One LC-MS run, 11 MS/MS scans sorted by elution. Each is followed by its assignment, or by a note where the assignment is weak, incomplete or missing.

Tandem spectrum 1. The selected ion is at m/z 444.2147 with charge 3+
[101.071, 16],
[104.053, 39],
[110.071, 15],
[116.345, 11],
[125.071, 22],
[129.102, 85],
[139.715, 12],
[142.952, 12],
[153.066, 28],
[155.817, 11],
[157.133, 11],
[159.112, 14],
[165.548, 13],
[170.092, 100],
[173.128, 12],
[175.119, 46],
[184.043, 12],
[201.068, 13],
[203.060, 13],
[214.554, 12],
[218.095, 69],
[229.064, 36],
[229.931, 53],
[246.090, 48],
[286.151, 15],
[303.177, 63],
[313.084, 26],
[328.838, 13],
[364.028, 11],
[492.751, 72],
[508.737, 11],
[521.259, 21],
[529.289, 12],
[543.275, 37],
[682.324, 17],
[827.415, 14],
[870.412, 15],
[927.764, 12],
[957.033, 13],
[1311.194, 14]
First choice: NMTPGQNREQR (0.90)
Explained intensity: 46%
Protein: Nuclear pore complex protein Nup153 (NUP153, P49790)
Species: Homo sapiens
Neutral mass: 1329.622 Da
Residues the ladder does not order: N1-M2, P4-E9
Assignments:
* 492.75 = y8^2
* 218.10 = a2
* 303.18 = y2
* 246.09 = b2
* 175.12 = y1
* 104.05 = immonium M
* 543.28 = y9^2
* 229.06 = b2-NH3
* 682.32 = internal-PGQNRE
* 101.07 = immonium Q
* 870.41 = y7-NH3
* 286.15 = y2-NH3
* 328.84 = y8^3

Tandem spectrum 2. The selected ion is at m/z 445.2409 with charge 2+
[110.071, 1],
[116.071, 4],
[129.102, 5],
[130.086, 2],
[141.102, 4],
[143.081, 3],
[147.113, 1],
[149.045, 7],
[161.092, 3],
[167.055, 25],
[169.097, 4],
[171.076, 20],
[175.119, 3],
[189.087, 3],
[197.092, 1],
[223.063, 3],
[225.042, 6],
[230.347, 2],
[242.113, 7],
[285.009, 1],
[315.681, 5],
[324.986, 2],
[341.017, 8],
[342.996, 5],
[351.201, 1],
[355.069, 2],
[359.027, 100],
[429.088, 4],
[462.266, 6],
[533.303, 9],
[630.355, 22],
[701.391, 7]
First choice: STAPASLSR (0.99)
Explained intensity: 31%
Protein: Nuclear pore complex protein Nup214 (NUP214, P35658)
Species: Homo sapiens
Neutral mass: 888.467 Da
Residues the ladder does not order: S1-T2, S6-S8
Assignments:
* 630.36 = y6
* 171.08 = b2-H2O
* 533.30 = y5
* 242.11 = b3-H2O
* 701.39 = y7
* 462.27 = y4
* 315.68 = y6^2
* 189.09 = b2
* 175.12 = y1
* 161.09 = a2
* 351.20 = y7^2

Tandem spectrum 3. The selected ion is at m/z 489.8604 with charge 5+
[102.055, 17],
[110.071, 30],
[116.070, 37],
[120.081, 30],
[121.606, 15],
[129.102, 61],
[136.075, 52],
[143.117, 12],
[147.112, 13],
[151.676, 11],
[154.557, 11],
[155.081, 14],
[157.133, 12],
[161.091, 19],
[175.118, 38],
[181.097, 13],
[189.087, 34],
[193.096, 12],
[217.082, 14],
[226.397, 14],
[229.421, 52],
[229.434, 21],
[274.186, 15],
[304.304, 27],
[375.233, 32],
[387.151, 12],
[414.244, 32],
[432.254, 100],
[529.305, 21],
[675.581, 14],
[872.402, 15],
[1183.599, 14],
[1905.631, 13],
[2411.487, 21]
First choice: STDTTKTHPTIKINGYTGPGTVR (0.90)
Explained intensity: 52%
Protein: Transcription factor p65 (RELA, Q04206)
Species: Homo sapiens
Neutral mass: 2444.266 Da
Residues the ladder does not order: S1-T2, D3-H8, P9-I11, K12-G18
Assignments:
* 432.25 = y4
* 136.08 = immonium Y
* 175.12 = y1
* 189.09 = b2
* 375.23 = y3
* 414.24 = y4-H2O
* 110.07 = immonium H
* 529.31 = y5
* 161.09 = a2
* 274.19 = y2
* 872.40 = b8
* 217.08 = internal-TD
* 1183.60 = b11
* 155.08 = internal-GP
* 387.15 = b4-H2O

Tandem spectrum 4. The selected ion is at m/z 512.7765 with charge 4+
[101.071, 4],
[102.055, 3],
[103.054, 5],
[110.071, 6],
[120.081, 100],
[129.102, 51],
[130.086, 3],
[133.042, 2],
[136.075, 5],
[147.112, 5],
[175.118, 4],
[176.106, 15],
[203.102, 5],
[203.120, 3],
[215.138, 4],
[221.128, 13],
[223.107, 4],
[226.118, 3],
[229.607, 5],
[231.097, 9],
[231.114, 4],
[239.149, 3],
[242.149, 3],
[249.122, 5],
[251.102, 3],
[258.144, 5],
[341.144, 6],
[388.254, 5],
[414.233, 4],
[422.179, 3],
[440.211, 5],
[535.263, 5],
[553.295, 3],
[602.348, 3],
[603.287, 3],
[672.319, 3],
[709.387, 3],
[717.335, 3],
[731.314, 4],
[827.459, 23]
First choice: FTELKGTGC[+57.0215]KVPQDVLQK (0.90)
Explained intensity: 77%
Protein: Selenide, water dikinase 1 (SEPHS1, P49903)
Species: Homo sapiens
Neutral mass: 2047.077 Da
Residues the ladder does not order: F1-T2, E3-V11, P12-Q13, D14-V15, L16-Q17
Assignments:
* 120.08 = immonium F
* 129.10 = y1-H2O
* 827.46 = y7
* 221.13 = a2
* 231.10 = internal-TE
* 341.14 = internal-PQD
* 147.11 = y1
* 203.10 = internal-TE-CO
* 440.21 = internal-VPQD
* 258.14 = y2-NH3
* 249.12 = b2
* 388.25 = y3
* 101.07 = immonium Q
* 414.23 = y7^2
* 231.11 = b2-H2O
* 130.09 = y1-NH3
* 226.12 = internal-PQ
* 102.06 = immonium E
* 242.15 = internal-LQ
* 553.30 = internal-PQDVL
* 602.35 = y5
* 133.04 = immonium C(cam)

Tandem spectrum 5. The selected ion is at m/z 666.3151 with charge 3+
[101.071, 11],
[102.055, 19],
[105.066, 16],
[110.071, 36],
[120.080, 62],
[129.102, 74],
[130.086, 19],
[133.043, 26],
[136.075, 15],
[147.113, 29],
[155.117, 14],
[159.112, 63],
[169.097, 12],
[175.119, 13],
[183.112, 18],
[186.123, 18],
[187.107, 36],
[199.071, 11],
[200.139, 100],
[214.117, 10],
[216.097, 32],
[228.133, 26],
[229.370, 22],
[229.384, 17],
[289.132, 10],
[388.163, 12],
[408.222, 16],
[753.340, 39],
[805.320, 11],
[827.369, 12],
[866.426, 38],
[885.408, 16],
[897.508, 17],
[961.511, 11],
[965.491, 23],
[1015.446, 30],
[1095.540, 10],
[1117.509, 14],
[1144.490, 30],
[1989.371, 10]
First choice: NLC[+57.0215]KYSHEVLSEENFK (0.90)
Explained intensity: 56%
Protein: Zinc finger CCCH-type antiviral protein 1 (ZC3HAV1, Q7Z2W4)
Species: Homo sapiens
Neutral mass: 1995.923 Da
Residues the ladder does not order: N1-L2, K4-E8, S11-E13, N14-F15
Assignments:
* 200.14 = a2
* 129.10 = y1-H2O
* 120.08 = immonium F
* 753.34 = y6
* 866.43 = y7
* 110.07 = immonium H
* 147.11 = y1
* 228.13 = b2
* 133.04 = immonium C(cam)
* 965.49 = y8
* 102.06 = immonium E
* 130.09 = y1-NH3
* 885.41 = y14^2
* 408.22 = y3
* 136.08 = immonium Y
* 388.16 = b3
* 289.13 = internal-C[+57.0215]K

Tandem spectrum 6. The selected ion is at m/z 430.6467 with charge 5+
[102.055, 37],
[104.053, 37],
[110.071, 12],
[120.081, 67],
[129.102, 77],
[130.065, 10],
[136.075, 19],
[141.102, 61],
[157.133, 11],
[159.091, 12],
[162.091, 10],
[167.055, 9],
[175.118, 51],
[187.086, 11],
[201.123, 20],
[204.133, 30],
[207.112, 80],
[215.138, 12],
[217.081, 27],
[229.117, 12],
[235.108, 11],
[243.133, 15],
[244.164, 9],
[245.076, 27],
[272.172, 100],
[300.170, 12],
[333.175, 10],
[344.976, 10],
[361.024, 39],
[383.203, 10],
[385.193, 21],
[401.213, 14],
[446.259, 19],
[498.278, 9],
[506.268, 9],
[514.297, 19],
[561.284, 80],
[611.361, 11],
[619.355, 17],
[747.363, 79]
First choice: RGNGLIKVNGRPLEMIEPR (0.90)
Explained intensity: 28%
Protein: Small ribosomal subunit protein uS9 (RPS16, P62249)
Species: Homo sapiens
Neutral mass: 2148.197 Da
Residues the ladder does not order: R1-G4, K7-M15
Assignments:
* 272.17 = y2
* 175.12 = y1
* 102.06 = immonium E
* 104.05 = immonium M
* 385.19 = b4
* 514.30 = y4
* 401.21 = y3
* 611.36 = b6
* 383.20 = y3-H2O
* 498.28 = b5

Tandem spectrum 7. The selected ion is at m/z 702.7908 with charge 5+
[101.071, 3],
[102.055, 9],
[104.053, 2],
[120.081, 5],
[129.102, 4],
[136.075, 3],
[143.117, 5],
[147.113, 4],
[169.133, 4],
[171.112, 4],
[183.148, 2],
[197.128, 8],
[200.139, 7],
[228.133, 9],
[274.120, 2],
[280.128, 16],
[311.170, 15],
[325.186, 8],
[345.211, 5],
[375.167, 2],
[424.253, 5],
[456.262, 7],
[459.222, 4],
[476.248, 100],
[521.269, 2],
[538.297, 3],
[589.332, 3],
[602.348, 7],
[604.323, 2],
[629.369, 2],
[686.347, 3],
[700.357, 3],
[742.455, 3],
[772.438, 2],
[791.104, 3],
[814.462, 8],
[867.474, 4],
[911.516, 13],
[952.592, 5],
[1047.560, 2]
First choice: AVQKDLPRPSEVNETILRPLNVEPPLTDLQK (0.60)
Neutral mass: 3508.918 Da
Assignments:
* 911.52 = y8
* 102.06 = immonium E
* 814.46 = y7
* 456.26 = y8^2
* 143.12 = a2
* 171.11 = b2
* 147.11 = y1
* 129.10 = y1-H2O
* 101.07 = immonium Q
* 538.30 = b10-NH3^2
* 791.10 = b21^3
* 604.32 = y5

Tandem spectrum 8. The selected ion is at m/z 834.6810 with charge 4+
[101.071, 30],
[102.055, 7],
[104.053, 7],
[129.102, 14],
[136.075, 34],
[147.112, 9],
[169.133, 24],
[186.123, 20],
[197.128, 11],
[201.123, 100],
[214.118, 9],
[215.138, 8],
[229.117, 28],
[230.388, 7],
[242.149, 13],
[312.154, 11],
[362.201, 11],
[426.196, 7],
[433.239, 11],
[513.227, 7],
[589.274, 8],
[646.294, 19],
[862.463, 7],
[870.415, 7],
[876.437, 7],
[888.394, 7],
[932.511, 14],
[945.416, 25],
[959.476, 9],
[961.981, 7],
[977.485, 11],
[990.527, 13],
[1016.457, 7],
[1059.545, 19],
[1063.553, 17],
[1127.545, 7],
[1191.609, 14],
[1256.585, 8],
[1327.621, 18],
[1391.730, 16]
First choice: DIYDQKLTLQPVDNSTISLQMGTNKVASQK (0.90)
Explained intensity: 71%
Protein: Calponin-3 (CNN3, Q15417)
Species: Homo sapiens
Neutral mass: 3334.695 Da
Residues the ladder does not order: D1-I2, Y3-L7, L9-Q10, P11-I17, S18-L19, G22-V26, S28-Q29
Assignments:
* 201.12 = a2
* 136.08 = immonium Y
* 101.07 = immonium Q
* 229.12 = b2
* 169.13 = internal-PV-CO
* 1059.55 = y20^2
* 1063.55 = y10
* 1391.73 = y13
* 932.51 = y9
* 1191.61 = y11
* 129.10 = y1-H2O
* 242.15 = internal-LQ
* 433.24 = y4
* 977.49 = b8
* 312.15 = internal-PVD
* 362.20 = y3
* 197.13 = internal-PV
* 959.48 = b8-H2O
* 147.11 = y1
* 215.14 = internal-LT
* 426.20 = internal-PVDN
* 513.23 = internal-PVDNS
* 104.05 = immonium M
* 876.44 = b7

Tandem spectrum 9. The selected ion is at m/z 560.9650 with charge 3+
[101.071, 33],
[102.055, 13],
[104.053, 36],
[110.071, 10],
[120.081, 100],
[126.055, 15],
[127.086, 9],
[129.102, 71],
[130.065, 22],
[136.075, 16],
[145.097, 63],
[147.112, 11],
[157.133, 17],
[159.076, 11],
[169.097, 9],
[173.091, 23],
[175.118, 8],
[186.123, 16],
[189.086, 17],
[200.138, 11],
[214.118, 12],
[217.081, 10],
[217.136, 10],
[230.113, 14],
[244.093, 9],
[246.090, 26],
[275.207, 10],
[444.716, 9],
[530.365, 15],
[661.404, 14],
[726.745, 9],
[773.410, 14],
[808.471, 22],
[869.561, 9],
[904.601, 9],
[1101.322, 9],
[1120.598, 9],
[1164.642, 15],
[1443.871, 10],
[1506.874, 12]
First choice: TAMNVNEIFMAIAKK (0.99)
Explained intensity: 62%
Protein: Ras-related protein Rab-5C (RAB5C, P51148)
Species: Homo sapiens
Neutral mass: 1679.873 Da
Residues the ladder does not order: T1-A2, M3-V5, N6-I8, A11-A13
Assignments:
* 120.08 = immonium F
* 129.10 = y1-H2O
* 145.10 = a2
* 104.05 = immonium M
* 246.09 = internal-MN
* 173.09 = b2
* 808.47 = y7
* 186.12 = internal-NV-CO
* 530.37 = y5
* 1164.64 = y10
* 661.40 = y6
* 102.06 = immonium E
* 214.12 = internal-NV
* 200.14 = internal-AK
* 147.11 = y1
* 275.21 = y2
* 244.09 = internal-NE

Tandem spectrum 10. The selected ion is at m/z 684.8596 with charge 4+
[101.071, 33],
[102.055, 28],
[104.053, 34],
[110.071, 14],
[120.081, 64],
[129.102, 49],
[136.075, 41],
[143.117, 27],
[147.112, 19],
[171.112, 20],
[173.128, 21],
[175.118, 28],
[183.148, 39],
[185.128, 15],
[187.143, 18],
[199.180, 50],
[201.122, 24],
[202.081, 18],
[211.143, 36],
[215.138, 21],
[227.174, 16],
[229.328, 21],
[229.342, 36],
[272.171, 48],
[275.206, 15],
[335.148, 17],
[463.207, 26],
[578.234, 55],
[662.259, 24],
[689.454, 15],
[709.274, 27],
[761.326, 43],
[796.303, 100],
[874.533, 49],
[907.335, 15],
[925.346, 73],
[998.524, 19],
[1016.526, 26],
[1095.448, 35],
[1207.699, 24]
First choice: MC[+57.0215]LAADVPLIESGTAGYLGQVTTIKK (0.90)
Explained intensity: 29%
Protein: SUMO-activating enzyme subunit 2 (UBA2, Q9UBT2)
Species: Homo sapiens
Neutral mass: 2735.409 Da
Residues the ladder does not order: M1-D6, P8-A15, G16-L18, G19-Q20, V21-I24
Assignments:
* 129.10 = y1-H2O
* 874.53 = y8
* 761.33 = b7
* 136.08 = immonium Y
* 104.05 = immonium M
* 101.07 = immonium Q
* 102.06 = immonium E
* 1207.70 = y11
* 662.26 = b6
* 147.11 = y1
* 689.45 = y6
* 275.21 = y2
Further peaks fit a co-eluting peptide: LLQFQDLTGIESMDQC[+57.0215]R, 3+, precursor 685.33. Ions: y1 175.12, b2 227.17, y2 335.15, y3 463.21, y4 578.23, y5 709.27, y6 796.30, y7 925.35, y9 1095.45

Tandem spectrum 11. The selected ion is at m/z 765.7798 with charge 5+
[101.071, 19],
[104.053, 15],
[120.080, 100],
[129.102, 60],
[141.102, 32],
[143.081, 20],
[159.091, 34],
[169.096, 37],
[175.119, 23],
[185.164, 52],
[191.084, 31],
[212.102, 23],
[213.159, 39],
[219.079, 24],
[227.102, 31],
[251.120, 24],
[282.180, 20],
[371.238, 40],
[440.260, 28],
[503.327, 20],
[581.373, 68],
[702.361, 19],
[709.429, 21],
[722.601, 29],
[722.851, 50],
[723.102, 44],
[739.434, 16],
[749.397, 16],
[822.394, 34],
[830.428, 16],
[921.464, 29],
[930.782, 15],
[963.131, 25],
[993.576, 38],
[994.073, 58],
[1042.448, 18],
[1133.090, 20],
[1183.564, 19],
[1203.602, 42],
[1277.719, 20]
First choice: FMVQTIFAPPNTSDMEAVWKEAKPDELMDSKLR (0.60)
Neutral mass: 3823.863 Da
Assignments:
* 120.08 = immonium F
* 1203.60 = y10
* 159.09 = immonium W
* 963.13 = y25^3
* 251.12 = a2
* 175.12 = y1
* 503.33 = y4
* 101.07 = immonium Q
* 702.36 = b6-H2O
* 830.43 = y14^2
* 749.40 = y6
* 104.05 = immonium M
* 930.78 = y24^3

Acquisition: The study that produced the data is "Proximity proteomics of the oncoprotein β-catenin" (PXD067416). The sample comes from Homo sapiens. The sample: strain: HEK293T; material: cells, streptavidin pull-down of biotinylated proteins; treatment: biotin; dose: 500 µM biotin; time: 3 h biotin labelling; medium: DMEM with 10% fetal bovine serum. The protease here was trypsin. The measurements used LTQ Orbitrap Velos as the mass spectrometer and HCD for fragmentation.